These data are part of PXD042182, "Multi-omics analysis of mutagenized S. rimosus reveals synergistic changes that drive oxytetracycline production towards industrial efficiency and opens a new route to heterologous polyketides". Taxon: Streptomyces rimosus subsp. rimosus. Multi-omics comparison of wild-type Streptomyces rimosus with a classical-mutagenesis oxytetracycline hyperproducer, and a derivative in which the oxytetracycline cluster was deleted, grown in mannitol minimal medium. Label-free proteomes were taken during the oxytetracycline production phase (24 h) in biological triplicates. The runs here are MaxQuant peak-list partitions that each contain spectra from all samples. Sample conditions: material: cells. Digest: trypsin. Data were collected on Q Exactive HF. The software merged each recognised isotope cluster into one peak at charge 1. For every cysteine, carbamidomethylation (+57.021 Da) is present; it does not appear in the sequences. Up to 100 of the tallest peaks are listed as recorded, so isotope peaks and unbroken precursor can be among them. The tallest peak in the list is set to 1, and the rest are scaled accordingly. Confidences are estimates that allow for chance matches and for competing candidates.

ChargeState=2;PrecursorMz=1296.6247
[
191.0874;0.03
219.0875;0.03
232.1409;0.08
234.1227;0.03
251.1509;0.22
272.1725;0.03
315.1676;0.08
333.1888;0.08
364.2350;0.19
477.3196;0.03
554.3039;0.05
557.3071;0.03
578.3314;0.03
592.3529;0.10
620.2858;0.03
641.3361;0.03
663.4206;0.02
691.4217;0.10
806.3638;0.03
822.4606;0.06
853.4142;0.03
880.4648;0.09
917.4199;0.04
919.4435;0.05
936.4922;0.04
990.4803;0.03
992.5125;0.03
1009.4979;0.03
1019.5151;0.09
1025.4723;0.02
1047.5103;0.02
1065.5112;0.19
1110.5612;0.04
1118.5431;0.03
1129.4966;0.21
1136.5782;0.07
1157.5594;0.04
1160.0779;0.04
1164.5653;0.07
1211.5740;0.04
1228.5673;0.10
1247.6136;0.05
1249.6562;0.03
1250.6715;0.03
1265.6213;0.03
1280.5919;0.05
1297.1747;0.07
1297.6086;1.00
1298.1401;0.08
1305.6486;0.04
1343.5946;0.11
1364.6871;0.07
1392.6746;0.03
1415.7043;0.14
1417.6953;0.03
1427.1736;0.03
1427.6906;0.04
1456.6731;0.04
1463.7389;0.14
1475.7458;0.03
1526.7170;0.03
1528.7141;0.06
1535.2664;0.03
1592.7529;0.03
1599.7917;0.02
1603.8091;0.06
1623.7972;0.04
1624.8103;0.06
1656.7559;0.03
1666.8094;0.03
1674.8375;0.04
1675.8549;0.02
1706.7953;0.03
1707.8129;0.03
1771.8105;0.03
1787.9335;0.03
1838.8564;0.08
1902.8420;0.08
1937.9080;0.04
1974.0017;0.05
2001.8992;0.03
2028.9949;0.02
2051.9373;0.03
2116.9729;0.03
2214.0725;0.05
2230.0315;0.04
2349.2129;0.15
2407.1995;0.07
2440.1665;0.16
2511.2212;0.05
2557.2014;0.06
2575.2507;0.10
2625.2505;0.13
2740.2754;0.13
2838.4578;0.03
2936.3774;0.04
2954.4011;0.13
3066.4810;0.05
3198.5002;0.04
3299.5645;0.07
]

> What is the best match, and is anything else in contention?
LHILDVMNEAIDVPDEM[Oxidation]SPNAPR
Estimated probability: 0.99
Could also be: n/a

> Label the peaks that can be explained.
b2 251.1509; y2 272.1725; b3 364.2350; b4 477.3196; y5 554.3039; b5 592.3529; y6 641.3361; a6 663.4206; b6 691.4217; b7 822.4606; y8-CH4SO 853.4142; y8 917.4199; b8 936.4922; y10 1129.4966; b10 1136.5782; y11-CH4SO 1164.5653; y11 1228.5673; b11 1249.6562; y12 1343.5946; b12 1364.6871; y13-CH4SO 1392.6746; y13 1456.6731; b13 1463.7389; y15-CH4SO 1592.7529; y15 1656.7559; y16-CH4SO 1706.7953; y16-CH4SO isotope 1707.8129; y19-CH4SO 2051.9373